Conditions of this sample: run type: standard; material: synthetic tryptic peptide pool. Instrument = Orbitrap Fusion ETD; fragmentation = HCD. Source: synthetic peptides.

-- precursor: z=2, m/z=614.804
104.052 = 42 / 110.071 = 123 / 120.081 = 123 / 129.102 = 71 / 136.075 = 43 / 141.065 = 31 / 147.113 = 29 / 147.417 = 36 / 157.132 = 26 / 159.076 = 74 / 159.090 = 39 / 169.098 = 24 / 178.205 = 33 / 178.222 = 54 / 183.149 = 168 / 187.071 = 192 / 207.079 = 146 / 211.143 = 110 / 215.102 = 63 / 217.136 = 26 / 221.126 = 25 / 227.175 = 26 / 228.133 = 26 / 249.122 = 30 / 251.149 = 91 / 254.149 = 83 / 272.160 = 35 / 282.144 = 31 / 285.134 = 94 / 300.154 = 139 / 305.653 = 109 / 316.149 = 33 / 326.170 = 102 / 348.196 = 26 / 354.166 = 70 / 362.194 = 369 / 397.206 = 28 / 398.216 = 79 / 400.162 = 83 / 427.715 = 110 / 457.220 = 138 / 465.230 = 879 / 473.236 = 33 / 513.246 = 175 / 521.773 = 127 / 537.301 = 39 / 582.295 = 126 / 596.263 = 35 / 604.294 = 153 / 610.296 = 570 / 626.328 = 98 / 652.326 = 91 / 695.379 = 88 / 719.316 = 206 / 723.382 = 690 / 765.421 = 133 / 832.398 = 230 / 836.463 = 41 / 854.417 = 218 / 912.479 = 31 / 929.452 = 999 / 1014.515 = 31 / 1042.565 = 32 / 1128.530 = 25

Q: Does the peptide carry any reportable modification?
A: No, nothing to report.

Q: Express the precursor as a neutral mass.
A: 1227.593 Da, where the mass equals 2 times (m/z − 1.00728).

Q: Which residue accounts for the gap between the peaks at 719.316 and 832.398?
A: The gap amounts to 113.082; the matching residue is leucine or isoleucine (L/I) at residue mass 113.084.

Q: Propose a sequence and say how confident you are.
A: ADLPLDFHIMG
Probability: 99%

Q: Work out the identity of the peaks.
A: 104.052 immonium M | 110.071 immonium H | 120.081 immonium F | 159.076 a2 | 183.149 int LP-CO | 187.071 b2 | 207.079 y2 | 211.143 int LP | 251.149 int HI | 272.160 a3 | 282.144 b3-H2O | 285.134 int FH | 300.154 b3 | 326.170 int DLP | 397.206 b4 | 398.216 int FHI | 400.162 int DFH | 457.220 y4 | 465.230 y8 2+ | 473.236 int PLDF | 513.246 int LDFH | 521.773 y9 2+ | 604.294 y5 | 610.296 int PLDFH | 719.316 y6 | 723.382 int PLDFHI | 832.398 y7 | 929.452 y8